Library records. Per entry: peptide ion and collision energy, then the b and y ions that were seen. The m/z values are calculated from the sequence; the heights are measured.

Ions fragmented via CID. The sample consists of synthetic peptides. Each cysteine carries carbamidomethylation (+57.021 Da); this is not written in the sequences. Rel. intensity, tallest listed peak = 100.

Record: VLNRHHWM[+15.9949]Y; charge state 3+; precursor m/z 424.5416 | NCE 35
182.0812	18 <y_1>
213.1598	3 <b_2>
242.1555	1 <b_4^2+>
310.6850	3 <b_5^2+>
329.1166	4 <y_2>
379.2144	14 <b_6^2+>
395.1605	1 <y_5^2+>
472.2541	17 <b_7^2+>
473.2111	2 <y_6^2+>
515.1959	6 <y_3>
530.2325	30 <y_7^2+>
545.7718	100 <b_8^2+>
586.7745	20 <y_8^2+>
620.3627	2 <b_5>
652.2548	1 <y_4>

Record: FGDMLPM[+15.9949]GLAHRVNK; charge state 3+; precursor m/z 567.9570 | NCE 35
205.0972	8 <b_2>
258.6663	3 <y_4^2+>
261.1557	3 <y_2>
320.1241	22 <b_3>
327.1957	2 <y_5^2+>
360.2242	2 <y_3>
362.7143	2 <y_6^2+>
419.2563	1 <y_7^2+>
447.7670	5 <y_8^2+>
451.1646	4 <b_4>
516.3253	8 <y_4>
521.2847	5 <y_9^2+>
626.3531	23 <y_11^2+>
653.3842	8 <y_5>
661.3014	1 <b_6>
671.8234	1 <b_12^2+>
691.8734	50 <y_12^2+>
721.3576	4 <b_13^2+>
724.4213	7 <y_6>
749.3868	93 <y_13^2+>
777.8976	100 <y_14^2+>
865.3583	2 <b_8>
894.5268	5 <y_8>
978.4423	1 <b_9>

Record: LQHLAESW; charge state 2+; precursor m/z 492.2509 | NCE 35
205.0972	80 <y_1>
242.1499	3 <b_2>
292.1292	88 <y_2>
379.2088	21 <b_3>
390.2060	15 <b_7^2+>
421.1718	14 <y_3>
435.7089	3 <y_7^2+>
563.3300	33 <b_5>
605.2930	10 <y_5>
692.3726	98 <b_6>
742.3519	7 <y_6>
779.4046	100 <b_7>
870.4105	2 <y_7>

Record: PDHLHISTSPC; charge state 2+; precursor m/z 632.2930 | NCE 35
179.0485	2 <y_1>
276.1013	100 <y_2>
350.1459	5 <b_3>
363.1333	21 <y_3>
451.2299	2 <b_8^2+>
463.2299	8 <b_4>
464.1810	3 <y_4>
494.7460	4 <b_9^2+>
526.2531	17 <y_9^2+>
543.2723	12 <b_10^2+>
551.2130	40 <y_5>
583.7666	4 <y_10^2+>
600.2889	24 <b_5>
664.2971	12 <y_6>
713.3729	77 <b_6>
800.4050	10 <b_7>
801.3560	15 <y_7>
901.4526	18 <b_8>
914.4400	7 <y_8>
988.4847	77 <b_9>
1051.4989	3 <y_9>

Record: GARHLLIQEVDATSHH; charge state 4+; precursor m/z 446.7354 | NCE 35
156.0768	4 <y_1>
241.1113	5 <y_4^2+>
254.4975	3 <b_7^3+>
268.1586	8 <b_5^2+>
276.6299	9 <y_5^2+>
293.1357	1 <y_2>
324.7007	13 <b_6^2+>
334.1433	13 <y_6^2+>
340.1979	8 <b_9^3+>
373.2207	8 <b_10^3+>
379.5159	2 <y_10^3+>
380.1677	14 <y_3>
381.2427	21 <b_7^2+>
383.6776	4 <y_7^2+>
411.5630	6 <b_11^3+>
417.2106	2 <y_11^3+>
422.2259	6 <b_4>
435.2421	4 <b_12^3+>
468.9247	3 <b_13^3+>
481.2154	20 <y_4>
500.5916	1 <y_13^3+>
509.7932	100 <b_9^2+>
512.2281	6 <y_9^2+>
535.3099	5 <b_5>
543.6216	6 <b_15^3+>
552.2525	17 <y_5>
559.3275	28 <b_10^2+>
568.7702	16 <y_10^2+>
616.8409	54 <b_11^2+>
625.3122	4 <y_11^2+>
648.3940	8 <b_6>
652.3595	14 <b_12^2+>
667.2794	34 <y_6>
761.4781	5 <b_7>
766.3478	1 <y_7>

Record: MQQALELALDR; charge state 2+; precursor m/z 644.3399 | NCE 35
260.1064	34 <b_2>
290.1459	14 <y_2>
388.1649	17 <b_3>
403.2299	34 <y_3>
459.2020	22 <b_4>
474.2671	48 <y_4>
514.7904	5 <y_9^2+>
572.2861	27 <b_5>
578.8196	10 <y_10^2+>
587.3511	42 <y_5>
701.3287	19 <b_6>
716.3937	64 <y_6>
814.4128	24 <b_7>
829.4778	48 <y_7>
885.4499	25 <b_8>
900.5149	52 <y_8>
998.5339	17 <b_9>
1028.5735	100 <y_9>
1113.5609	5 <b_10>
1156.6321	2 <y_10>

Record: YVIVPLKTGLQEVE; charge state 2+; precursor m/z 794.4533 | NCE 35
247.1288	1 <y_2>
263.1390	13 <b_2>
376.1714	23 <y_3>
457.7891	4 <b_8^2+>
475.2915	29 <b_4>
486.2999	2 <b_9^2+>
504.2300	3 <y_4>
542.8419	2 <b_10^2+>
557.3112	8 <y_10^2+>
572.3442	3 <b_5>
606.8453	12 <y_11^2+>
617.3141	3 <y_5>
663.3874	11 <y_12^2+>
671.3925	45 <b_12^2+>
674.3356	1 <y_6>
685.4283	8 <b_6>
712.9216	11 <y_13^2+>
720.9267	71 <b_13^2+>
775.3832	6 <y_7>
813.5233	4 <b_7>
903.4782	6 <y_8>
914.5710	4 <b_8>
971.5924	2 <b_9>
1016.5623	3 <y_9>
1084.6765	7 <b_10>
1113.6150	100 <y_10>
1212.6835	15 <y_11>
1325.7675	4 <y_12>
1341.7777	7 <b_12>

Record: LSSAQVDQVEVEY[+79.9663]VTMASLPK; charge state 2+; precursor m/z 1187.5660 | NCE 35
357.2496	4 <y_3>
444.2816	26 <y_4>
487.2511	12 <b_5>
515.3188	62 <y_5>
586.3195	37 <b_6>
646.3593	36 <y_6>
659.3116	4 <y_11^2+>
701.3464	27 <b_7>
747.4069	43 <y_7>
829.4050	22 <b_8>
837.3964	5 <y_14^2+>
846.4753	29 <y_8>
894.9099	9 <y_15^2+>
928.4734	35 <b_9>
1008.4734	19 <y_17^2+>
1043.9919	18 <y_18^2+>
1057.5160	43 <b_10>
1087.5079	10 <y_19^2+>
1089.5050	79 <y_9>
1131.0240	12 <y_20^2+>
1156.5845	100 <b_11>
1218.5476	61 <y_10>
1285.6271	14 <b_12>
1317.6160	77 <y_11>
1446.6586	19 <y_12>
1528.6567	27 <b_13>
1545.7271	74 <y_13>
1627.7251	34 <b_14>
1673.7856	4 <y_14>
1728.7728	2 <b_15>
1788.8125	94 <y_15>
1859.8132	7 <b_16>
1887.8810	34 <y_16>
1930.8503	11 <b_17>

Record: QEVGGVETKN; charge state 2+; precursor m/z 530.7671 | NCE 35
258.1085	22 <b_2>
261.1557	18 <y_2>
352.6823	4 <y_7^2+>
357.1768	25 <b_3>
362.2034	53 <y_3>
402.2165	47 <y_8^2+>
414.1983	2 <b_4>
464.7404	13 <b_9^2+>
471.2198	4 <b_5>
491.2460	100 <y_4>
570.2882	15 <b_6>
590.3144	11 <y_5>
647.3359	24 <y_6>
699.3308	15 <b_7>
704.3574	73 <y_7>
800.3785	9 <b_8>
803.4258	38 <y_8>
928.4734	11 <b_9>
932.4683	4 <y_9>

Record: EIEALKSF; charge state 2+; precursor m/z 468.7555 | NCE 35
166.0863	7 <y_1>
243.1339	4 <b_2>
253.1183	7 <y_2>
347.6921	2 <y_6^2+>
372.1765	2 <b_3>
381.2133	100 <y_3>
386.2160	4 <b_7^2+>
494.2973	13 <y_4>
556.2977	3 <b_5>
565.3344	11 <y_5>
684.3926	2 <b_6>
694.3770	12 <y_6>
771.4247	6 <b_7>

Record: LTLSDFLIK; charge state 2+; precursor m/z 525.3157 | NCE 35
215.1390	24 <b_2>
260.1969	2 <y_2>
373.2809	1 <y_3>
415.2551	3 <b_4>
418.2498	10 <y_7^2+>
468.7737	12 <y_8^2+>
635.3763	16 <y_5>
722.4083	36 <y_6>
790.4345	3 <b_7>
835.4924	100 <y_7>
903.5186	4 <b_8>
936.5400	14 <y_8>

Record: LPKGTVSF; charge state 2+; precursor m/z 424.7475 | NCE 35
166.0863	79 <y_1>
211.1441	7 <b_2>
249.1577	1 <b_5^2+>
253.1183	74 <y_2>
298.6920	1 <b_6^2+>
319.6790	10 <y_6^2+>
339.2391	7 <b_3>
342.2080	23 <b_7^2+>
352.1867	6 <y_3>
368.2054	96 <y_7^2+>
396.2605	9 <b_4>
497.3082	5 <b_5>
510.2558	4 <y_5>
596.3766	87 <b_6>
638.3508	30 <y_6>
683.4086	100 <b_7>
735.4036	61 <y_7>

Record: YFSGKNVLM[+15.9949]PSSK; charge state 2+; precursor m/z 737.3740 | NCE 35
311.1390	14 <b_2>
321.1768	5 <y_3>
389.2124	5 <y_7^2+>
398.1711	10 <b_3>
418.2296	100 <y_4>
446.2339	5 <y_8^2+>
510.2813	5 <y_9^2+>
538.7921	10 <y_10^2+>
565.2650	38 <y_5>
582.3081	52 <y_11^2+>
583.2875	19 <b_5>
655.8423	24 <y_12^2+>
678.3491	43 <y_6>
697.3304	29 <b_6>
777.4175	19 <y_7>
796.3988	24 <b_7>
891.4604	71 <y_8>
909.4828	33 <b_8>
1019.5554	5 <y_9>
1056.5183	71 <b_9>
1076.5769	14 <y_10>
1163.6089	33 <y_11>
1240.6030	5 <b_11>
1327.6351	10 <b_12>

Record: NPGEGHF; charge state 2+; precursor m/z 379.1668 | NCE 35
166.0863	4 <y_1>
212.1030	19 <b_2>
269.1244	3 <b_3>
296.6273	5 <b_6^2+>
303.1452	6 <y_2>
322.1454	100 <y_6^2+>
360.1666	16 <y_3>
398.1670	7 <b_4>
489.2092	18 <y_4>
546.2307	40 <y_5>
592.2474	4 <b_6>
643.2834	3 <y_6>